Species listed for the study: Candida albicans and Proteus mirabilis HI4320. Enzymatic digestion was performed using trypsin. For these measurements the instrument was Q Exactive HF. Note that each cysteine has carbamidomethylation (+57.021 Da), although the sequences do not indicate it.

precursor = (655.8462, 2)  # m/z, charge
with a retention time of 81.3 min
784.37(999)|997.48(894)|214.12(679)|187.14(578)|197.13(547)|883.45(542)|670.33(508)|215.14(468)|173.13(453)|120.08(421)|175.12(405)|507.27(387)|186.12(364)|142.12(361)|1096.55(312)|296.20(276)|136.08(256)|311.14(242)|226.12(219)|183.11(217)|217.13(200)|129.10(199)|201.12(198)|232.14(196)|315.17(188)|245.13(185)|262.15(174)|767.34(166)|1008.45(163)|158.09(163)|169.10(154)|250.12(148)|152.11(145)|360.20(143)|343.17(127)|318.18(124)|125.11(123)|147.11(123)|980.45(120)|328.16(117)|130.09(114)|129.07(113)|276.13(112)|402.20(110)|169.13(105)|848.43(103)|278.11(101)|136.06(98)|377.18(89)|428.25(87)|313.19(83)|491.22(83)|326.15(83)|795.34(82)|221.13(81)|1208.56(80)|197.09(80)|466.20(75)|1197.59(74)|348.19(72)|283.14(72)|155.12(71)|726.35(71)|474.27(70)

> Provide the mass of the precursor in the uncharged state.
From (m/z − 1.00728) × 2 we get 1309.678 Da.

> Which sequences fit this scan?
LTVNVNYFQGR - 99%

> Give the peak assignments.
784.37 [y6] | 997.48 [y8] | 214.12 [internal VN] | 187.14 [a2] | 197.13 [b2-H2O] | 883.45 [y7] | 670.33 [y5] | 215.14 [b2] | 173.13 [internal TV-CO] | 120.08 [imm F] | 175.12 [y1] | 507.27 [y4] | 186.12 [internal VN-CO] | 1096.55 [y9] | 296.20 [b3-H2O] | 136.08 [imm Y] | 311.14 [internal YF] | 183.11 [internal TV-H2O] | 201.12 [internal TV] | 232.14 [y2] | 315.17 [internal TVN] | 767.34 [y6-NH3] | 158.09 [y1-NH3] | 250.12 [internal NY-CO] | 360.20 [y3] | 343.17 [y3-NH3] | 328.16 [internal NVN] | 276.13 [internal FQ] | 278.11 [internal NY] | 377.18 [internal VNY] | 428.25 [b4] | 313.19 [internal VNV] | 491.22 [internal NVNY] | 1197.59 [y10]

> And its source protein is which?
Lipoprotein protein (PMI0778, B4EVD0, Proteus mirabilis), residues 119 to 129.

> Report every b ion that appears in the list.
b2 and b4.

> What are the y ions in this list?
y1, y2, y3, y4, y5, y6, y7, y8, y9 and y10.

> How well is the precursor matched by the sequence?
The error is 0.0 ppm, given a calculated m/z of 655.8462.